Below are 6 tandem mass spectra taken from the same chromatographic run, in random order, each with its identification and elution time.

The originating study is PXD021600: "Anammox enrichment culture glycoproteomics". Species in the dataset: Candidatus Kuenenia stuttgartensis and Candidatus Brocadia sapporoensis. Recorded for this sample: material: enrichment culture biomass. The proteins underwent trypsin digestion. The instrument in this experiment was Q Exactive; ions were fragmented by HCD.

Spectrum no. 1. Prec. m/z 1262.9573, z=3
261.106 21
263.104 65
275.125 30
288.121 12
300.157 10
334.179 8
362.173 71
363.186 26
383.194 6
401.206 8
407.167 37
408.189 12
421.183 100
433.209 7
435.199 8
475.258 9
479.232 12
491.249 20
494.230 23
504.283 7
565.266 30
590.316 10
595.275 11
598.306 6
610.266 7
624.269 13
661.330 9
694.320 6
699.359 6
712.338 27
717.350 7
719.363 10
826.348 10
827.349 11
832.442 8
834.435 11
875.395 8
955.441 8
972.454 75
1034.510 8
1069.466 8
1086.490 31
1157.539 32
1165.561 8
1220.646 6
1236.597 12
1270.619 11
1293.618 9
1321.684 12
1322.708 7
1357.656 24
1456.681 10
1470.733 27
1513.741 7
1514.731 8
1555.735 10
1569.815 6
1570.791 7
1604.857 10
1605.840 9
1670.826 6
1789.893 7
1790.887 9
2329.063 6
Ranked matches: {"FDVLGETPLLC[Carbamidomethyl]NVHAEMAGYVLSLANPYFAMTDK": 0.99}
Assigned peaks:
y3	363.19
y4	494.23
y5	565.27
y6	712.34
y7	875.40
y8	972.45
y9	1086.49
y10	1157.54
y11	1270.62
y12	1357.66
y13	1470.73
y14	1569.82
y16	1789.89
b2	263.10
b3	362.17
b4	475.26
b6	661.33
y6-H2O	694.32
y8-NH3	955.44
y9-NH3	1069.47
a3	334.18
internal-GET	288.12
internal-LGE	300.16
internal-LGET	401.21
internal-PYFA	479.23
internal-PLLC[Carbamidomethyl]N	598.31
y16 iso1	1790.89
RT: 108.0 min

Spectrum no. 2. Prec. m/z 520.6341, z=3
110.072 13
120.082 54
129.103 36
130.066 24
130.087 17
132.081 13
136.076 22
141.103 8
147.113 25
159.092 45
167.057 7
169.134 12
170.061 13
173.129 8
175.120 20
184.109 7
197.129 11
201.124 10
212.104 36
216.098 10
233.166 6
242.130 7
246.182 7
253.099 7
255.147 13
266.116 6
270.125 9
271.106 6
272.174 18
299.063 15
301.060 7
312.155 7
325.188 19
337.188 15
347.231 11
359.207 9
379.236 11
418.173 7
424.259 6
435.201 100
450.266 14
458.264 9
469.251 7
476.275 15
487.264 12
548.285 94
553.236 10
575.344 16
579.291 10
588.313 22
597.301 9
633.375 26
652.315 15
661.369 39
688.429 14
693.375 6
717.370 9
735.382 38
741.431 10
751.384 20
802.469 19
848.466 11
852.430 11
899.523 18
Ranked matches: {"RYDLIPNLVETVK": 0.99}
Assigned peaks:
y1	147.11
y2	246.18
y3	347.23
y4	476.28
y5	575.34
y6	688.43
y7	802.47
y8	899.52
y8++	450.27
b3	435.20
b4	548.29
b5	661.37
y1-H2O	129.10
y1-NH3	130.09
y4-H2O	458.26
b3-NH3	418.17
a5	633.38
internal-IPN	325.19
internal-PNLV	424.26
immonium Y	136.08
RT: 78.5 min

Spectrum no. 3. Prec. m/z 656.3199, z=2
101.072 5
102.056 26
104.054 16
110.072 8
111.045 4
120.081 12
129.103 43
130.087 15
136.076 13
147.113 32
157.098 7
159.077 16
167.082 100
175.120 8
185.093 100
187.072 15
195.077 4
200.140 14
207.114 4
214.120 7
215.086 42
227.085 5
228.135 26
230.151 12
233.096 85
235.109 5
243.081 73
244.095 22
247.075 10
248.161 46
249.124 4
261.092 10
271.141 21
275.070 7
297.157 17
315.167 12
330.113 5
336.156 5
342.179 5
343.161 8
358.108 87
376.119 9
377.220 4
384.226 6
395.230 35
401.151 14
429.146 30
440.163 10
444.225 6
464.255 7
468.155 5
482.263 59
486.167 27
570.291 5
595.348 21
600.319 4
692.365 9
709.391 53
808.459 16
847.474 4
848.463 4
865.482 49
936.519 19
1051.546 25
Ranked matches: {"EMDAGVNLSFTK": 0.99}
Assigned peaks:
y1	147.11
y2	248.16
y3	395.23
y4	482.26
y5	595.35
y6	709.39
y7	808.46
y8	865.48
y9	936.52
y10	1051.55
b2	261.09
b3	376.12
y1-H2O	129.10
y1-NH3	130.09
y2-H2O	230.15
y3-H2O	377.22
y4-H2O	464.26
y6-NH3	692.37
y8-H2O	847.47
y8-NH3	848.46
b2-H2O	243.08
b3-H2O	358.11
b4-H2O	429.15
b5-H2O	486.17
a1	102.06
a2	233.10
internal-GV	157.10
internal-DA-CO	159.08
internal-DA	187.07
internal-NL-CO	200.14
internal-SF-CO	207.11
internal-VN	214.12
internal-NL	228.14
internal-SF	235.11
internal-DAG	244.10
internal-MD	247.08
internal-FT	249.12
internal-GVN	271.14
internal-NLS-H2O	297.16
internal-NLS	315.17
internal-SFT	336.16
internal-AGVN	342.18
internal-DAGV	343.16
internal-GVNL	384.23
immonium M	104.05
immonium F	120.08
RT: 65.3 min

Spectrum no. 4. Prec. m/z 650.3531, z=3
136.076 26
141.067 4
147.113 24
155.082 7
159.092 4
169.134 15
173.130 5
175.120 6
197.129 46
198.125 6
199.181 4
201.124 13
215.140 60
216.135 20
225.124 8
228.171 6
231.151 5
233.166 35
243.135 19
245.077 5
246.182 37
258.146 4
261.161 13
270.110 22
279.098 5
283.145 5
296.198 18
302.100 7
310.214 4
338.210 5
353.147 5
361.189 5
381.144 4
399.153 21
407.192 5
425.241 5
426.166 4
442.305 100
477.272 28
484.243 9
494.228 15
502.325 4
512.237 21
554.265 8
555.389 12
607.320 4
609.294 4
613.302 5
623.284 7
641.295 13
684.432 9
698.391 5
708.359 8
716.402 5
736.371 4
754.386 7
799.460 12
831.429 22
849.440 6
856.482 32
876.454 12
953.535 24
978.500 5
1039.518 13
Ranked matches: {"ELLSKYDFPGDEIPVVK": 0.99}
Assigned peaks:
y1	147.11
y2	246.18
y3++	173.13
y4	442.31
y5	555.39
y6	684.43
y7	799.46
y8	856.48
y9	953.54
y9++	477.27
b2	243.14
b7	849.44
y2-H2O	228.17
b2-H2O	225.12
b3-H2O	338.21
b4-H2O	425.24
b6-H2O	716.40
b7-H2O	831.43
b8-H2O	978.50
a2	215.14
internal-PG	155.08
internal-PV-CO	169.13
internal-PV	197.13
internal-SK-H2O	198.13
internal-LS	201.12
internal-SK	216.14
internal-DE	245.08
internal-PGD	270.11
internal-YD	279.10
internal-PVV	296.20
internal-GDE	302.10
internal-IPV	310.21
internal-PGDE	399.15
internal-KYD	407.19
internal-YDF	426.17
internal-SKYD	494.23
internal-PGDEI	512.24
internal-KYDF	554.27
internal-PGDEIP	609.29
immonium Y	136.08
RT: 84.2 min

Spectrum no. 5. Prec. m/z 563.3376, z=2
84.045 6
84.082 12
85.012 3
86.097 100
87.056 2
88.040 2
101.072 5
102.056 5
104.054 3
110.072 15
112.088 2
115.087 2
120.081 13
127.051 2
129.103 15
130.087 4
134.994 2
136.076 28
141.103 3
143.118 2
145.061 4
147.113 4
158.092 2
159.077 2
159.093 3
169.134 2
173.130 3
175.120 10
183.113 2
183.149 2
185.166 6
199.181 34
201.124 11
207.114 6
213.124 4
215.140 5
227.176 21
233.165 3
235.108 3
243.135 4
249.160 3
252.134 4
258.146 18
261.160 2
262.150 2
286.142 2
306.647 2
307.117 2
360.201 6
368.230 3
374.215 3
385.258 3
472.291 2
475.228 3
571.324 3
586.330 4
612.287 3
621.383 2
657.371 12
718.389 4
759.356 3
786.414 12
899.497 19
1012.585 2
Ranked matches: {"ILLEANSPLR": 0.99}
Assigned peaks:
y1	175.12
y3	385.26
y4	472.29
y5	586.33
y6	657.37
y7	786.41
y8	899.50
y9	1012.59
b2	227.18
y1-NH3	158.09
y3-NH3	368.23
a2	199.18
internal-LE-CO	215.14
internal-LE	243.14
immonium E-H2O	84.05
immonium L/I	86.10
immonium N	87.06
immonium E	102.06
immonium R-NH3	112.09
RT: 55.4 min

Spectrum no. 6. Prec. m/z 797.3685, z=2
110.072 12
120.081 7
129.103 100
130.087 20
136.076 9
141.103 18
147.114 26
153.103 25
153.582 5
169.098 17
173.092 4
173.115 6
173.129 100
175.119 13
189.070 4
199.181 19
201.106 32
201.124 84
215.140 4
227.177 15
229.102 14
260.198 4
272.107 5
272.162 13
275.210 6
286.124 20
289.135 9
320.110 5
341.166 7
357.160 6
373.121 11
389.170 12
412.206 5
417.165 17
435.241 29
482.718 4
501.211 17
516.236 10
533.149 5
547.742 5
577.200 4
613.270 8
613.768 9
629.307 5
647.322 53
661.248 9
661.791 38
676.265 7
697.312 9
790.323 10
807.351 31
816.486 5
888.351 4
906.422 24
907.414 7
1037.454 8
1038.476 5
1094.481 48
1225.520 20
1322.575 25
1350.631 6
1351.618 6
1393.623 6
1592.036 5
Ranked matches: {"TVAPMGMVC[Carbamidomethyl]PDC[Carbamidomethyl]KK": 0.99}
Assigned peaks:
y1	147.11
y2	275.21
y3	435.24
y5	647.32
y6	807.35
y7	906.42
y8	1037.45
y9	1094.48
y9++	547.74
y10	1225.52
y10++	613.27
y11	1322.58
y11++	661.79
y12	1393.62
y12++	697.31
b2	201.12
b3	272.16
y1-H2O	129.10
y1-NH3	130.09
y5-H2O	629.31
y6-NH3	790.32
a2	173.13
internal-AP-CO	141.10
internal-AP	169.10
internal-MG	189.07
internal-PM-CO	201.11
internal-PM	229.10
internal-PMG	286.12
internal-C[Carbamidomethyl]K	289.14
internal-MGM	320.11
internal-VC[Carbamidomethyl]P	357.16
internal-C[Carbamidomethyl]PD	373.12
internal-PMGM	417.17
internal-PMGMV	516.24
internal-C[Carbamidomethyl]PDC[Carbamidomethyl]	533.15
internal-PMGMVC[Carbamidomethyl]	676.27
y10++ iso1	613.77
RT: 39.3 min